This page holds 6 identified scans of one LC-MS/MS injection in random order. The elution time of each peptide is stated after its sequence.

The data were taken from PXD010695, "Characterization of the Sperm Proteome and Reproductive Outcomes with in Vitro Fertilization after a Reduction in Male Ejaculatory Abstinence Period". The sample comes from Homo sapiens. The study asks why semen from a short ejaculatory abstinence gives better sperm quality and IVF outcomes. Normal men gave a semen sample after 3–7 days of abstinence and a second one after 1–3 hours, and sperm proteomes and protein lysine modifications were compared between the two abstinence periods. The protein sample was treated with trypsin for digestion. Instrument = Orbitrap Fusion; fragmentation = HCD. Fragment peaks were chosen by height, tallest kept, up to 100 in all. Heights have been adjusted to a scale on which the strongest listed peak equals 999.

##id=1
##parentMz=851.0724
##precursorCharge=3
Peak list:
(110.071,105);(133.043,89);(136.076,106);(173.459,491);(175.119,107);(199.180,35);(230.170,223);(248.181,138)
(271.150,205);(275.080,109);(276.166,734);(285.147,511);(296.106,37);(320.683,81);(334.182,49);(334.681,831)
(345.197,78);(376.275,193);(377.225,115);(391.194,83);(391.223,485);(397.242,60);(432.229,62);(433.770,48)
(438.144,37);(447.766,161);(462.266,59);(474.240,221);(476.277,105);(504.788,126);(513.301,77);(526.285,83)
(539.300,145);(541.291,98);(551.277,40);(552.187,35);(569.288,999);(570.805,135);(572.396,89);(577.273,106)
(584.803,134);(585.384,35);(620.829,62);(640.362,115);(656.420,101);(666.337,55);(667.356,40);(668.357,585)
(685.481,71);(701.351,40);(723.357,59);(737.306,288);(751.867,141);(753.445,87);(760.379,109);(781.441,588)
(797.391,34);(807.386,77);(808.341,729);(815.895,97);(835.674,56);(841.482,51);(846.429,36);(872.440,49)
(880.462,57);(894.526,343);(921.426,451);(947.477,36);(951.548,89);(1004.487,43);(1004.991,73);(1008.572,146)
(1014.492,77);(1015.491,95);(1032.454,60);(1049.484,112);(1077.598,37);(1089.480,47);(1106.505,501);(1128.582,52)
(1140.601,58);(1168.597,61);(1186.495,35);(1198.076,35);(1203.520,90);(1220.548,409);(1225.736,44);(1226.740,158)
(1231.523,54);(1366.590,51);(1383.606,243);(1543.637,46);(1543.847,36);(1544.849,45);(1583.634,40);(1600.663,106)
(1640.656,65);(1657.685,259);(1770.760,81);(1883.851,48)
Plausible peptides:
* [TMT6plex]-DSHVLLGGC[Carbamidomethyl]YNGQIAC[Carbamidomethyl]WDTR (high)
Ions assigned:
m/z 175.119: y1+
m/z 276.166: y2+
m/z 391.194: y3+
m/z 577.273: y4+
m/z 737.306: y5+
m/z 808.341: y6+
m/z 921.426: y7+
m/z 1049.484: y8+
m/z 1106.505: y9+
m/z 1220.548: y10+
m/z 1383.606: y11+
m/z 1543.637: y12+
m/z 1600.663: y13+
m/z 1657.685: y14+
m/z 1770.760: y15+
m/z 1883.851: y16+
m/z 345.197: b1+
m/z 432.229: b2+
m/z 569.288: b3+
m/z 285.147: b3++
m/z 668.357: b4+
m/z 334.681: b4++
m/z 781.441: b5+
m/z 391.223: b5++
m/z 894.526: b6+
m/z 447.766: b6++
m/z 951.548: b7+
m/z 476.277: b7++
m/z 1008.572: b8+
m/z 504.788: b8++
m/z 1168.597: b9+
m/z 584.803: b9++
m/z 666.337: b10++
m/z 723.357: b11++
m/z 751.867: b12++
m/z 815.895: b13++
m/z 872.440: b14++
m/z 1032.454: y8-NH3+
m/z 1089.480: y9-NH3+
m/z 1203.520: y10-NH3+
m/z 1366.590: y11-NH3+
m/z 1583.634: y13-NH3+
m/z 1640.656: y14-NH3+
m/z 551.277: b3-H2O+
m/z 807.386: b13-NH3++
m/z 541.291: a3+
m/z 640.362: a4+
m/z 753.445: a5+
m/z 1140.601: a9+
m/z 275.080: internal-GGC[Carbamidomethyl]
m/z 438.144: internal-C[Carbamidomethyl]YN
m/z 110.071: immonium H
m/z 133.043: immonium C(cam)
m/z 136.076: immonium Y
m/z 230.170: intact tag
Recorded at 25.7 min

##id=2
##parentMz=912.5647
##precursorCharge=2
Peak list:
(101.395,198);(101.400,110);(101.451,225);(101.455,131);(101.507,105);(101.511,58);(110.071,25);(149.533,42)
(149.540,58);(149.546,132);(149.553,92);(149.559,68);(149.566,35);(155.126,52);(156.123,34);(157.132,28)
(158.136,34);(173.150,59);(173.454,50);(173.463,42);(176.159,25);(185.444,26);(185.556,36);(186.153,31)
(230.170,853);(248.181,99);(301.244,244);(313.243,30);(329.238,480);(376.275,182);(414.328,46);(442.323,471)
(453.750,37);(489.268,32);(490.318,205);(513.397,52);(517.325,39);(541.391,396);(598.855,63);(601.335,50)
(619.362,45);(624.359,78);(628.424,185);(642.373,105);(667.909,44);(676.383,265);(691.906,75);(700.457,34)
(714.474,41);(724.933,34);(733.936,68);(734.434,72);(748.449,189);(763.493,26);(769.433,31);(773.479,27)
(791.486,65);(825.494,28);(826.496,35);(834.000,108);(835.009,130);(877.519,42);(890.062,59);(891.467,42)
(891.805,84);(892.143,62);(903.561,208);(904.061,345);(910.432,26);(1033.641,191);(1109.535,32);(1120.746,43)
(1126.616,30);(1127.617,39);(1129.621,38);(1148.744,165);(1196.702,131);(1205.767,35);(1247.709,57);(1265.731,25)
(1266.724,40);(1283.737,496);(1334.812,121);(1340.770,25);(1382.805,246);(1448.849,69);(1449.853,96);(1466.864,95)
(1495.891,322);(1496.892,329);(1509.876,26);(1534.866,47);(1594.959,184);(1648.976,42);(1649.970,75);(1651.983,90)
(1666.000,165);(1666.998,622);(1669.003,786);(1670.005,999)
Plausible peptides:
* [TMT6plex]-VLVSYK[TMT6plex]GENK[TMT6plex] (high)
Ions assigned:
m/z 376.275: y1+
m/z 490.318: y2+
m/z 619.362: y3+
m/z 676.383: y4+
m/z 1033.641: y5+
m/z 517.325: y5++
m/z 1196.702: y6+
m/z 598.855: y6++
m/z 1283.737: y7+
m/z 642.373: y7++
m/z 1382.805: y8+
m/z 691.906: y8++
m/z 1495.891: y9+
m/z 748.449: y9++
m/z 329.238: b1+
m/z 442.323: b2+
m/z 541.391: b3+
m/z 628.424: b4+
m/z 791.486: b5+
m/z 1148.744: b6+
m/z 1205.767: b7+
m/z 1334.812: b8+
m/z 667.909: b8++
m/z 1448.849: b9+
m/z 724.933: b9++
m/z 1265.731: y7-H2O+
m/z 773.479: b5-H2O+
m/z 301.244: a1+
m/z 414.328: a2+
m/z 513.397: a3+
m/z 763.493: a5+
m/z 1120.746: a6+
m/z 903.561: precursor-H2O++
m/z 230.170: intact tag
m/z 904.061: precursor-H2O++ M+1
m/z 1449.853: b9+ M+1
m/z 1496.892: y9+ M+1
Recorded at 20.4 min

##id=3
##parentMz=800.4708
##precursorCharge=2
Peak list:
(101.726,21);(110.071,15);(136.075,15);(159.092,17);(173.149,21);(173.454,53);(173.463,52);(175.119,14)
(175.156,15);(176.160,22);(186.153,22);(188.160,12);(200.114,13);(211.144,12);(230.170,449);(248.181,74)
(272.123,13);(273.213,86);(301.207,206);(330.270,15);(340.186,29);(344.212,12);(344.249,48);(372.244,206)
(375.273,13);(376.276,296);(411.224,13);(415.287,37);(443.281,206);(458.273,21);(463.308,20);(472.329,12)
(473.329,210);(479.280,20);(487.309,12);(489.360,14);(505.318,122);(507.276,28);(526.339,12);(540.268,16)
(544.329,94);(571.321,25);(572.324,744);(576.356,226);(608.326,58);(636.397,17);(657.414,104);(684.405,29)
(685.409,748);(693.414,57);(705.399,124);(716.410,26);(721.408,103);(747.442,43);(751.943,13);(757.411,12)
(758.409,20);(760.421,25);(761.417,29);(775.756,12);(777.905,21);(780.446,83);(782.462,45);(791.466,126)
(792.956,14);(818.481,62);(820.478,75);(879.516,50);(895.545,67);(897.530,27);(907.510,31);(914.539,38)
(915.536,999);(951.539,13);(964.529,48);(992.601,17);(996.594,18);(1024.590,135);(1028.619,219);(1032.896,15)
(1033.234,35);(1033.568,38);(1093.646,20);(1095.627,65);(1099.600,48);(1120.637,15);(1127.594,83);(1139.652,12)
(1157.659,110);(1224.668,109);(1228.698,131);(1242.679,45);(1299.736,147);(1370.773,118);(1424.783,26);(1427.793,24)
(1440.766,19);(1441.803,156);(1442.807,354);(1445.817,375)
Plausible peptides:
* [TMT6plex]-AAAELPLEAEK[TMT6plex] (high)
Ions assigned:
m/z 376.276: y1+
m/z 505.318: y2+
m/z 576.356: y3+
m/z 705.399: y4+
m/z 818.481: y5+
m/z 915.536: y6+
m/z 458.273: y6++
m/z 1028.619: y7+
m/z 1157.659: y8+
m/z 1228.698: y9+
m/z 1299.736: y10+
m/z 301.207: b1+
m/z 372.244: b2+
m/z 443.281: b3+
m/z 572.324: b4+
m/z 685.409: b5+
m/z 782.462: b6+
m/z 895.545: b7+
m/z 1024.590: b8+
m/z 1095.627: b9+
m/z 1224.668: b10+
m/z 487.309: y2-H2O+
m/z 897.530: y6-H2O+
m/z 1139.652: y8-H2O+
m/z 273.213: a1+
m/z 344.249: a2+
m/z 415.287: a3+
m/z 544.329: a4+
m/z 657.414: a5+
m/z 996.594: a8+
m/z 791.466: precursor-H2O++
m/z 211.144: internal-LP
m/z 272.123: internal-AAE
m/z 340.186: internal-ELP
m/z 411.224: internal-AELP
m/z 540.268: internal-PLEAE
m/z 230.170: intact tag
Apparently also in the isolation window: [TMT6plex]-GGYTLVSGYPK[TMT6plex]/2 at m/z 800.46, with b2+ 344.212, y2+ 473.329, b3+ 507.276, b4+ 608.326, y4+ 693.414, b5+ 721.408, y5+ 780.446, b6+ 820.478, y6+ 879.516, b7+ 907.510, b8+ 964.529, y7+ 992.601, y8+ 1093.646, b9+ 1127.594
Recorded at 24.1 min

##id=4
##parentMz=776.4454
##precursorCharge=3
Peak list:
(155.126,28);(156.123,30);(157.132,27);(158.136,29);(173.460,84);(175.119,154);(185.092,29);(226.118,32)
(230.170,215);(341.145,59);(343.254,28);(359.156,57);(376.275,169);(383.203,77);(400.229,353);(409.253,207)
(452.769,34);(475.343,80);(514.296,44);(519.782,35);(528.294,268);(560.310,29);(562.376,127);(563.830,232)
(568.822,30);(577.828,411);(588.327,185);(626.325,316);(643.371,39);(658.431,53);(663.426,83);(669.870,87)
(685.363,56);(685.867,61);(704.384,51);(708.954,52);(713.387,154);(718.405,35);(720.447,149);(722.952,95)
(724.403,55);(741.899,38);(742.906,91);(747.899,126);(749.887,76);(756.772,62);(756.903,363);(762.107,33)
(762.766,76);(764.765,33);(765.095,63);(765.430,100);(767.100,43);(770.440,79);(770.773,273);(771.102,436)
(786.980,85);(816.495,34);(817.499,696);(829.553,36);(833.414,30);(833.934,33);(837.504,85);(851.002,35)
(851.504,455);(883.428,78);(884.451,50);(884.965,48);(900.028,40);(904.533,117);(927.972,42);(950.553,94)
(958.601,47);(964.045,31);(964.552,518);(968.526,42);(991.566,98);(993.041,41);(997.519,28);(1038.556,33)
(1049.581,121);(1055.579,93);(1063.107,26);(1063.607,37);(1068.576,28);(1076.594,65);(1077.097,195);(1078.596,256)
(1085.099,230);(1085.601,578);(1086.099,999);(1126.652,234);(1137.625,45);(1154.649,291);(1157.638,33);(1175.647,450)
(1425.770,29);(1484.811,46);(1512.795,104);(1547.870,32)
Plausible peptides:
* [TMT6plex]-LK[TMT6plex]EEK[TMT6plex]EQEPEPQR (high)
Ions assigned:
m/z 175.119: y1+
m/z 400.229: y3+
m/z 626.325: y5+
m/z 883.428: y7+
m/z 685.363: y9++
m/z 749.887: y10++
m/z 993.041: y12++
m/z 343.254: b1+
m/z 829.553: b3+
m/z 958.601: b4+
m/z 658.431: b5++
m/z 722.952: b6++
m/z 786.980: b7++
m/z 851.504: b8++
m/z 900.028: b9++
m/z 964.552: b10++
m/z 1077.097: b12++
m/z 383.203: y3-NH3+
m/z 770.440: precursor-H2O+++
m/z 770.773: precursor-NH3+++
m/z 230.170: intact tag
m/z 685.867: y9++ M+1
m/z 771.102: precursor-NH3+++ M+1
Recorded at 14.5 min

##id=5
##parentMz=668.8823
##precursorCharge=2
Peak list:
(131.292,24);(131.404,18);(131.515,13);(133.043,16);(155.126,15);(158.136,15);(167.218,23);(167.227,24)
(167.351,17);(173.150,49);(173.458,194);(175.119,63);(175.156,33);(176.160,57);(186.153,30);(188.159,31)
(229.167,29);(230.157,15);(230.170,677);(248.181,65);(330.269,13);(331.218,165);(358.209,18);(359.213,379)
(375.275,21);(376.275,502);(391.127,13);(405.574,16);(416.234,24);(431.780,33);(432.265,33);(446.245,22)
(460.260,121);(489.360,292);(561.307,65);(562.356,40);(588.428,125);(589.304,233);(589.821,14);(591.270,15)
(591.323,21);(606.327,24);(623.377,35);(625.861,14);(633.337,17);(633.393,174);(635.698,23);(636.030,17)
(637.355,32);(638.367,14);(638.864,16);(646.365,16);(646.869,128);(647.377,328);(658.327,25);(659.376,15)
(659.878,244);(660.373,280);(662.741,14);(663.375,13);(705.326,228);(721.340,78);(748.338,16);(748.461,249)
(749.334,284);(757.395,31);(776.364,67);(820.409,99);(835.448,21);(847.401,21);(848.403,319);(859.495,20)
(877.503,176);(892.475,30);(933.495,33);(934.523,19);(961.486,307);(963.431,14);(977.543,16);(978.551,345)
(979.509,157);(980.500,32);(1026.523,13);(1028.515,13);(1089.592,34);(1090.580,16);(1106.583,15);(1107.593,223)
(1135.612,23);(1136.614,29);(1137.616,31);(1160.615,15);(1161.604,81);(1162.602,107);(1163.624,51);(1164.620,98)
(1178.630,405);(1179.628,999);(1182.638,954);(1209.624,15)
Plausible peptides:
* [TMT6plex]-ETEC[Carbamidomethyl]VLK[TMT6plex] (high)
Ions assigned:
m/z 376.275: y1+
m/z 489.360: y2+
m/z 588.428: y3+
m/z 748.461: y4+
m/z 877.503: y5+
m/z 978.551: y6+
m/z 359.213: b1+
m/z 460.260: b2+
m/z 589.304: b3+
m/z 749.334: b4+
m/z 848.403: b5+
m/z 961.486: b6+
m/z 859.495: y5-H2O+
m/z 331.218: a1+
m/z 432.265: a2+
m/z 561.307: a3+
m/z 721.340: a4+
m/z 820.409: a5+
m/z 933.495: a6+
m/z 659.878: precursor-H2O++
m/z 660.373: precursor-NH3++
m/z 391.127: internal-TEC[Carbamidomethyl]
m/z 133.043: immonium C(cam)
m/z 230.170: intact tag
Apparently also in the isolation window: [TMT6plex]-ESGSDAWK[TMT6plex]/2 at m/z 669.36, with b2+ 446.245, y2+ 562.356, y3+ 633.393, b5+ 705.326, b6+ 776.364, y5+ 835.448, y6+ 892.475, y7+ 979.509
Recorded at 18.5 min

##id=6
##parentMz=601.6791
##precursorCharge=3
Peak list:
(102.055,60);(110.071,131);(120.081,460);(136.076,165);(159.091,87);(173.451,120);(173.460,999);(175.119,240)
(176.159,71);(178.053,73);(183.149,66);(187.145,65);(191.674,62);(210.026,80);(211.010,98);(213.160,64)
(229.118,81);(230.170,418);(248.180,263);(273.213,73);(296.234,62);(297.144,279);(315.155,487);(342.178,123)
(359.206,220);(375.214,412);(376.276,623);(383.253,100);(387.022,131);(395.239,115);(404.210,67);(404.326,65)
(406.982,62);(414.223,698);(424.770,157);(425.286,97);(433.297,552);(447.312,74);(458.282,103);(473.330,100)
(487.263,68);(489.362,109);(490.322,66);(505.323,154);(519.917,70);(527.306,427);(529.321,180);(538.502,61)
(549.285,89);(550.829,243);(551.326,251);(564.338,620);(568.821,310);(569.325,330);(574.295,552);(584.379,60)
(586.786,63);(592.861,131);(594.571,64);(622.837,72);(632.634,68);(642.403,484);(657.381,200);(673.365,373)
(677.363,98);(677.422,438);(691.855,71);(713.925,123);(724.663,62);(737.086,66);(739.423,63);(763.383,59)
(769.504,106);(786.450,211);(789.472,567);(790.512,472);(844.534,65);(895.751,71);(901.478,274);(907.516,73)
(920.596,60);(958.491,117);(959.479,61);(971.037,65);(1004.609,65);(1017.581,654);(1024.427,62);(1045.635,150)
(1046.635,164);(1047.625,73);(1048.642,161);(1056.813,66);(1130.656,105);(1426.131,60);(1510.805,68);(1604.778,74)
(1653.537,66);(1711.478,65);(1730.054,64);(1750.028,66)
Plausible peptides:
* [TMT6plex]-GLELFLDLVSQPSR (high)
Ions assigned:
m/z 175.119: y1+
m/z 359.206: y3+
m/z 487.263: y4+
m/z 574.295: y5+
m/z 673.365: y6+
m/z 786.450: y7+
m/z 901.478: y8+
m/z 529.321: b3+
m/z 642.403: b4+
m/z 789.472: b5+
m/z 1017.581: b7+
m/z 1130.656: b8+
m/z 342.178: y3-NH3+
m/z 102.055: immonium E
m/z 120.081: immonium F
m/z 230.170: intact tag
Recorded at 37.6 min